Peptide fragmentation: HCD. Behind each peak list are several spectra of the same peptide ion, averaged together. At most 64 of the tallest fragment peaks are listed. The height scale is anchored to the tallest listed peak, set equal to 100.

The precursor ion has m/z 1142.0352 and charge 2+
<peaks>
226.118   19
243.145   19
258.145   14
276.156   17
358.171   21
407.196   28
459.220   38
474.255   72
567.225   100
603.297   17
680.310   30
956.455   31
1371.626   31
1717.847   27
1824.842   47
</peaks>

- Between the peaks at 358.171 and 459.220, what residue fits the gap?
  A difference of 101.049 is observed; it matches threonine (T), residue mass 101.048.

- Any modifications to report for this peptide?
  Yes, it bears carbamidomethylation on C16.

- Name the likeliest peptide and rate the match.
  NKDTPVEQGKDDYLIC[Carbamidomethyl]MEK
Match confidence: 99%
Other contenders: none

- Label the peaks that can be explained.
  226.118 -> b(2)-NH3, 243.145 -> b(2), 258.145 -> y(2)-H2O, 276.156 -> y(2), 358.171 -> b(3), 407.196 -> y(3), 459.220 -> b(4), 567.225 -> y(4), 680.310 -> y(5), 956.455 -> y(7), 1371.626 -> y(11), 1824.842 -> y(15)

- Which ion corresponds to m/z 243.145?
  m/z 243.145 corresponds to b(2), i.e. the first 2 residues (NK), charge 1+.

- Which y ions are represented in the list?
  y2, y3, y4, y5, y7, y11 and y15.

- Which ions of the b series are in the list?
  b2, b3 and b4.

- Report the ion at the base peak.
  m/z 567.225 represents y(4), namely the last 4 residues (CMEK), charge 1+.